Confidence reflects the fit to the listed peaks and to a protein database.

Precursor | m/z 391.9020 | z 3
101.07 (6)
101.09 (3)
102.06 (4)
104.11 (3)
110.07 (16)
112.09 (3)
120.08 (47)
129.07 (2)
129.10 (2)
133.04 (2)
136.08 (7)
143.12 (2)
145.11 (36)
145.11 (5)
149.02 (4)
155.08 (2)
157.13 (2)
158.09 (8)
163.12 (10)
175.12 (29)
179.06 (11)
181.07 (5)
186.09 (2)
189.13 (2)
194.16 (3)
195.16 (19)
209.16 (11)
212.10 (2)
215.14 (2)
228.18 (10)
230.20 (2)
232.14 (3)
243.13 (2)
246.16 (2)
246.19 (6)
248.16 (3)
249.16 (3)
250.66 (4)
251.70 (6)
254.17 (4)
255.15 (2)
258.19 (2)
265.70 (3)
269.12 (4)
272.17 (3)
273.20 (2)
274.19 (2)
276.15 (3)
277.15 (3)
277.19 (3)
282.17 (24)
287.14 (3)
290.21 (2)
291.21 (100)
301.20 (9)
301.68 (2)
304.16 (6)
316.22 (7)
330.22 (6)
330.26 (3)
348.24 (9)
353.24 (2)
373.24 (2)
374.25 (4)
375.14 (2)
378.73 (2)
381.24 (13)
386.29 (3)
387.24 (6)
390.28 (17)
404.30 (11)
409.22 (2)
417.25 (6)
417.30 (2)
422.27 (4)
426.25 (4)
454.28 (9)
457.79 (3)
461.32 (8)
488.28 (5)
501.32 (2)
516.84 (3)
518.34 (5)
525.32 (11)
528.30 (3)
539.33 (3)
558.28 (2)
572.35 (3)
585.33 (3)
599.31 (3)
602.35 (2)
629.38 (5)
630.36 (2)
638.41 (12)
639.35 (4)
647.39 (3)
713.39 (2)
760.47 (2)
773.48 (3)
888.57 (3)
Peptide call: [+144.1021]-HVFGQAVK[+144.1021] (secure)
Modifications: an iTRAQ 4-plex tag on the N-terminus and an iTRAQ 4-plex tag on K8
Formula: C49[13C]6H88N14[15N]2O12
Theoretical neutral mass: 1172.6910 Da
Error: -5.8 ppm
Bond coverage: 7 of 7
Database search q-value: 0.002
Organism: Mus musculus
Precursor neutral mass: 1172.684 Da
Annotated peaks: 101.07 (imm(Q)), 110.07 (imm(H)), 120.08 (imm(F)), 145.11 (tag ion), 254.17 (a1), 273.20 (y1-H2O), 274.19 (y1-NH3), 282.17 (b1), 291.21 (y1), 353.24 (a2), 381.24 (b2), 390.28 (y2), 461.32 (y3), 528.30 (b3), 572.35 (y4-NH3), 585.33 (b4), 629.38 (y5-NH3), 713.39 (b5)

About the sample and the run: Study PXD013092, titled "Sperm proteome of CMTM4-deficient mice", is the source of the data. Source species: Mus musculus. Recorded for this sample: material: sperm; itraq mix: Cmtm4 knockout and wild type. The protease used was trypsin. Instrument: Q Exactive.